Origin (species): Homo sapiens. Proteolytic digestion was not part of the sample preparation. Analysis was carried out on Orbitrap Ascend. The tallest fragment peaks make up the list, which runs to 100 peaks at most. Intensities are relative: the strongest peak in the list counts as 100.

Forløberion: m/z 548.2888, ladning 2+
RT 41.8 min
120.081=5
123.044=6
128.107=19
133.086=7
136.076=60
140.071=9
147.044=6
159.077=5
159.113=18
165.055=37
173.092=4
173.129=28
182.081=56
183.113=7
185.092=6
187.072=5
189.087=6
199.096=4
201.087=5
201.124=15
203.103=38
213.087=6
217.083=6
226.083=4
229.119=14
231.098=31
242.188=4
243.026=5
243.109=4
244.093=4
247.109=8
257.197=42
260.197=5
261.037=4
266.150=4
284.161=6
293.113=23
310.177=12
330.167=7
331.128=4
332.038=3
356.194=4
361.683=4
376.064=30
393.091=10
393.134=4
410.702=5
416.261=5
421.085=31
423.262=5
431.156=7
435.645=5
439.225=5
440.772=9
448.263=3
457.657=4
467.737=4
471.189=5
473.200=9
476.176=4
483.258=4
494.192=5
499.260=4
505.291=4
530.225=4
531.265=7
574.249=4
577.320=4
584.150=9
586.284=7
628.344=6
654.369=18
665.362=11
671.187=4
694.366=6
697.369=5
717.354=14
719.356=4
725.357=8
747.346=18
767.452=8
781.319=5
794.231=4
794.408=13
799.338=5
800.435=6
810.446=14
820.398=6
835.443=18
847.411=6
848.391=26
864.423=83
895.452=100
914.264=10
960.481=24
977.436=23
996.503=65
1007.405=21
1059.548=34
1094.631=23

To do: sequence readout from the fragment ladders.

The precursor m/z of 548.2888 at charge 2+ translates to a neutral mass of 1094.563 Da.

y ladder, read from the C-terminal end, beginning with water plus a proton (19.018):
y1 182.081: +163.063 = Y
y2 310.177: +128.096 = K
y3 423.262: +113.085 = L/I
y5 665.362: +242.100 = a gap that fits N + Q (order open)
y6 794.408: +129.046 = E
y7 895.452: +101.044 = T
y8 996.503: +101.051 = T
MH+ exceeds the last y ion by 99.07, corresponding to V

Combined: VTTE{242.100}LKY. These steps give only the mass of each gap. I and L are not distinguished.

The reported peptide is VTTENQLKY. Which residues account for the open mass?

The gap of 242.100 is NQ, calculated 242.102.
Peptide mass: 1094.561 Da (calculated).

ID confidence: 99%
Peak annotations: 182.081 is y1, 310.177 is y2, 423.262 is y3, 665.362 is y5, 794.408 is y6, 895.452 is y7, 996.503 is y8, 201.124 is b2, 439.225 is y7-H2O^2, 183.113 is b2-H2O, 284.161 is b3-H2O, 173.129 is a2, 356.194 is NQL internal, 473.200 is TENQ internal, 136.076 is immonium Y
Apparently also in the isolation window: TEFDRQAEV/2 at m/z 547.76, with 231.098 is b2, 717.354 is y6, 848.391 is b7, 864.423 is y7, 977.436 is b8